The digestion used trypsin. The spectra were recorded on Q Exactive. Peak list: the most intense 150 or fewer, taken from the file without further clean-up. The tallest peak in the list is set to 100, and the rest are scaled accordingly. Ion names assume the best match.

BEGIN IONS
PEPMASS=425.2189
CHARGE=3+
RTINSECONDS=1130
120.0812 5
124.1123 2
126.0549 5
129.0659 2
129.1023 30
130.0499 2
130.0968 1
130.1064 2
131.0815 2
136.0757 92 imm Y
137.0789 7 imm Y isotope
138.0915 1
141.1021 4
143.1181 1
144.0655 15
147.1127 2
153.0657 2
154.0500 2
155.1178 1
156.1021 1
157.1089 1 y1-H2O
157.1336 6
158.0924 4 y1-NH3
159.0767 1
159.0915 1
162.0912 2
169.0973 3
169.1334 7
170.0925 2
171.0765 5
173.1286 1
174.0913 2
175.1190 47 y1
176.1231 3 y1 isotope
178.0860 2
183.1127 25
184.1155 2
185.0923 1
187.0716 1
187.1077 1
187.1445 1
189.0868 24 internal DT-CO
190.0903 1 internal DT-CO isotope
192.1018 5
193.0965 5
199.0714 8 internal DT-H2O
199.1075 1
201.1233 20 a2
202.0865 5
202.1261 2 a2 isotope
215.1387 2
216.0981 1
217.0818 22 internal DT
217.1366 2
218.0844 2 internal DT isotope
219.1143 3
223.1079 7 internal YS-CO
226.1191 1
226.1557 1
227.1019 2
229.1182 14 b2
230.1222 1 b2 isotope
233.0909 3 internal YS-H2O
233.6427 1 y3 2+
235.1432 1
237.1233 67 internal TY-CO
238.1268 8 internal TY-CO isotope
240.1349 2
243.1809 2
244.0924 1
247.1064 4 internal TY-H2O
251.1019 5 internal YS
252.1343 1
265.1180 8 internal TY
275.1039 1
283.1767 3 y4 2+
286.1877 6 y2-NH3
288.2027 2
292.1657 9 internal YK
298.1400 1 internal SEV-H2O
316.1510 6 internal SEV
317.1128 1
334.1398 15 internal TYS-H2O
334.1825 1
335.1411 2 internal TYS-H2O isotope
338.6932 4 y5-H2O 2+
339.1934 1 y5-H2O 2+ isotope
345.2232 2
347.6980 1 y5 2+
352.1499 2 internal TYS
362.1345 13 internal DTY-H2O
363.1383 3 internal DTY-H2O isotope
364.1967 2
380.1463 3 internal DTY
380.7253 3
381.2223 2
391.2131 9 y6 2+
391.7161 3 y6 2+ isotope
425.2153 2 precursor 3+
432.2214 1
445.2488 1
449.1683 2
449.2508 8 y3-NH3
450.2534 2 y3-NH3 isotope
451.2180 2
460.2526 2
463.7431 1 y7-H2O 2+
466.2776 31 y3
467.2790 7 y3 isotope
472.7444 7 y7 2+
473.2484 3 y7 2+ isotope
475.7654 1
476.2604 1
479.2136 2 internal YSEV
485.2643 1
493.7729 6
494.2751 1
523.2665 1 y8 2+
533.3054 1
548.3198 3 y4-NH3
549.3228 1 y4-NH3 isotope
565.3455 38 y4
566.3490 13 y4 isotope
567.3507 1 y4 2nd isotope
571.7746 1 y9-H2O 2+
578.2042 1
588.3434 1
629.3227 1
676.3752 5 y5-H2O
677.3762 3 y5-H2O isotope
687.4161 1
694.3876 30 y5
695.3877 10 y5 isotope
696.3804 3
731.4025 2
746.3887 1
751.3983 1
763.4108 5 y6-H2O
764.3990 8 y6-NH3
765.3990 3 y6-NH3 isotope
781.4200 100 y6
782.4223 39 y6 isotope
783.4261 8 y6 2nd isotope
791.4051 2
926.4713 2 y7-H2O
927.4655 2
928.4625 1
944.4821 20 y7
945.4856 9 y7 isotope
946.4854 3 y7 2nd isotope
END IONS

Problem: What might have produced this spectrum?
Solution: LDTYSEVYKR
Confidence: confident